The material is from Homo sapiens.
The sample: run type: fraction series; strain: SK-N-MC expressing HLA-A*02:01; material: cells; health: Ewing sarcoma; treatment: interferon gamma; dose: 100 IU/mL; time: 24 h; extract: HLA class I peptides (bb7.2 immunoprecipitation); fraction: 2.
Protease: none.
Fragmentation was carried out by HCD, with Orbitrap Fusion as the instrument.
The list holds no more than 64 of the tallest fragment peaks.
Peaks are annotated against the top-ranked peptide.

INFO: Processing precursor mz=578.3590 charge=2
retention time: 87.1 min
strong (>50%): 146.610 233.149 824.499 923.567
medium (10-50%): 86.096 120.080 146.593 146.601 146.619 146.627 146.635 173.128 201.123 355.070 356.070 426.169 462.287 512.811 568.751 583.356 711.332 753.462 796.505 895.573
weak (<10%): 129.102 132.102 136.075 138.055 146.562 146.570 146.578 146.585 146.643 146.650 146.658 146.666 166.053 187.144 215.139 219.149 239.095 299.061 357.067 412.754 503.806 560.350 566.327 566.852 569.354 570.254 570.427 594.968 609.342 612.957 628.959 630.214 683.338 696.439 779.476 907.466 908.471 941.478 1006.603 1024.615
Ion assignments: 923.567 b9 | 233.149 y2 | 824.499 b8 | 512.811 b10++ | 895.573 a9 | 796.505 a8 | 753.462 b7 | 583.356 b5 | 86.096 imm. L/I | 462.287 b9++ | 173.128 internal-VT-CO | 201.123 internal-VT | 215.139 y2-H2O | 132.102 y1 | 696.439 b6 | 569.354 p-H2O++ | 566.327 b5-NH3 | 412.754 b8++ | 1006.603 b10-H2O | 1024.615 b10 | 503.806 b10-H2O++
Possible identities:
1) RLLAEIGAVTL | 99%
Mods: none
Formula: C52H94N14O15
Theoretical neutral mass: 1154.7023 Da
Error: +1.0 ppm
Matched intensity: 50%
Backbone bonds with an ion: 6 of 10
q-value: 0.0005
From protein: tRNA-splicing endonuclease subunit Sen34 (TSEN34, Q9BSV6)
Location: 58-68
Species: Homo sapiens